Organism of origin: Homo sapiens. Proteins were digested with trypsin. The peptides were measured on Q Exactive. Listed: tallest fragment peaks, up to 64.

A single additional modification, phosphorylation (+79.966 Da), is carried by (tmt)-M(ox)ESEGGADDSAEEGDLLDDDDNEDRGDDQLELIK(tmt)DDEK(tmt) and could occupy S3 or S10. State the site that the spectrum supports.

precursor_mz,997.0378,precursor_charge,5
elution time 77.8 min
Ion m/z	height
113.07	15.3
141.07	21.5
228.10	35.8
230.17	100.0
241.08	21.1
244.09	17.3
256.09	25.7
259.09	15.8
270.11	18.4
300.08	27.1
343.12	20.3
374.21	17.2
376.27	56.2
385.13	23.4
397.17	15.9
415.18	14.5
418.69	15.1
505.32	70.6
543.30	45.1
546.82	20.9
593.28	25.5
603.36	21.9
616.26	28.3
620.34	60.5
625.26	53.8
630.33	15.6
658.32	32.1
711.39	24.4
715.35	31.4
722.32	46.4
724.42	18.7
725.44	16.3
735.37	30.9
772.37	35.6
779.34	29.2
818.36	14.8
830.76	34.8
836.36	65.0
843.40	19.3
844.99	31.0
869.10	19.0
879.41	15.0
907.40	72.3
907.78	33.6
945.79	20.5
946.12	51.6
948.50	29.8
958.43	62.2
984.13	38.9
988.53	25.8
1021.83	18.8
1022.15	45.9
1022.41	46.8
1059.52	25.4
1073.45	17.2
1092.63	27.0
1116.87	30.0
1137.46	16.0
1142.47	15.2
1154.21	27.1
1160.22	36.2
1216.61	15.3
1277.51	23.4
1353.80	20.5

The location is S10: (tmt)-M(ox)ESEGGADDS(ph)AEEGDLLDDDDNEDRGDDQLELIK(tmt)DDEK(tmt). Ion(s) b(4) at 722.32, b(6) at 836.36 and b(7) at 907.40: match for S10, no match for S3.

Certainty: 99%
Annotated peaks:
230.17,tag ion
241.08,int EE-H2O
244.09,int NE
259.09,int EE
376.27,y(1)
415.18,int EGDL
505.32,y(2)
546.82,y(5)++
593.28,b(3)
603.36,y(6)++
620.34,y(3)
658.32,b(4)-CH4SO
711.39,y(14)+++
715.35,b(5)-CH4SO
722.32,b(4)
724.42,y(8)++
735.37,y(4)
772.37,b(6)-CH4SO
779.34,b(5)
818.36,b(6)-H2O
830.76,y(17)+++
836.36,b(6)
843.40,b(7)-CH4SO
844.99,y(10)++
869.10,y(18)+++
879.41,a(7)
907.40,b(7)
945.79,y(20)+++
946.12,y(20)+++ 13C
958.43,b(8)-CH4SO
984.13,y(21)+++
988.53,y(13)++
1021.83,y(22)+++
1022.15,y(22)+++ 13C
1059.52,y(23)+++
1073.45,b(9)-CH4SO
1092.63,y(5)
1116.87,y(25)+++
1137.46,b(9)
1277.51,b(11)-H3PO4